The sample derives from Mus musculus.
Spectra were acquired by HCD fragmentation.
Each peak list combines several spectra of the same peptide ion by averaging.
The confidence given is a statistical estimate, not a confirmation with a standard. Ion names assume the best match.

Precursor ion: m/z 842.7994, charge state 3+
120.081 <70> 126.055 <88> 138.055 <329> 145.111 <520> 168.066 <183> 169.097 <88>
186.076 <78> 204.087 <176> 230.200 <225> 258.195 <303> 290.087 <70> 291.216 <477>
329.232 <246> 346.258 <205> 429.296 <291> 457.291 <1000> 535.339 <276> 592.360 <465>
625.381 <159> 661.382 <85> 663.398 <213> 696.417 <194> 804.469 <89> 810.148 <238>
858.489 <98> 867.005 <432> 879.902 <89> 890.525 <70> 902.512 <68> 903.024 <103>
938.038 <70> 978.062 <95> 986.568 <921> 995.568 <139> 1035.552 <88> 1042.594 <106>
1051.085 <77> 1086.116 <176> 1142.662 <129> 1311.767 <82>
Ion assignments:
- 120.081: immonium F
- 145.111: tag ion
- 169.097: int(PA)
- 230.200: a1
- 258.195: b1
- 291.216: y1
- 329.232: b2
- 429.296: a3
- 457.291: b3
- 535.339: y3
- 592.360: y4
- 625.381: b5
- 663.398: y5
- 696.417: b6
- 810.148: prec-H3PO4(3+)
- 867.005: y16-H3PO4(2+)
- 890.525: b8
- 938.038: y18-H3PO4(2+)
- 1035.552: y19(2+)
- 1086.116: y21-H3PO4(2+)
- 1311.767: y12-H3PO4
Candidate: (itraq4)-IAQPAAPPARPAS(ph)ALNLAGPFK(itraq4) [99%]
PTMs: an iTRAQ 4-plex tag on the N-terminus, phosphorylation on S13 and an iTRAQ 4-plex tag on K22
Intensity explained: 64%
Bonds covered: 10 of 21
Protein's organism: Mus musculus